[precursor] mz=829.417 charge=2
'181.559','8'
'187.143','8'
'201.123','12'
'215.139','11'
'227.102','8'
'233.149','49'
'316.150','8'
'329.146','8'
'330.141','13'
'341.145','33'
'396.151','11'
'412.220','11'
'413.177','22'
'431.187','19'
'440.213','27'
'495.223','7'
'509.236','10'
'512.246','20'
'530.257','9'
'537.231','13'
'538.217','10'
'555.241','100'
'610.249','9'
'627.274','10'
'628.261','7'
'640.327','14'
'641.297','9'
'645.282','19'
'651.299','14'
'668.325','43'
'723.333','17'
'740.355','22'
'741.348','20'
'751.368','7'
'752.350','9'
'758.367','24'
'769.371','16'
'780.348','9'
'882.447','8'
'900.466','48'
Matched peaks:
233.15 y2 +TL
900.47 y8
330.14 b3 +SNQ
431.19 b4 +T
530.26 b5 +V
645.28 b6 +D
758.37 b7 +I
215.14 y2-H2O
882.45 y8-H2O
413.18 b4-H2O
512.25 b5-H2O
627.27 b6-H2O
628.26 b6-NH3
740.36 b7-H2O
201.12 int TV
227.10 int PE
316.15 int TVD
329.15 int NVD
341.15 int PEN
440.21 int PENV
555.24 int PENVD
668.33 int PENVDI
Shortlist: {"SNQTVDIPENVDITL": 0.90}
Elemental formula: C70H116N18O28
Calculated monoisotopic mass: 1656.8206 Da
Intensity explained: 72%
Bond coverage: 6 of 14
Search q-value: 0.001
From protein: Large ribosomal subunit protein uL6 (RPL9, P32969)
Position in protein: 6-20
Organism: Homo sapiens
Measured neutral mass: 1656.819 Da
Residues the ladder does not order: S1-Q3, P8-I13, T14-L15

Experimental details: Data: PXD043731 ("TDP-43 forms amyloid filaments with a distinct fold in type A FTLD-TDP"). Species of origin: Homo sapiens. Cleaved with chymotrypsin. Spectra from Orbitrap Eclipse, fragmentation method HCD.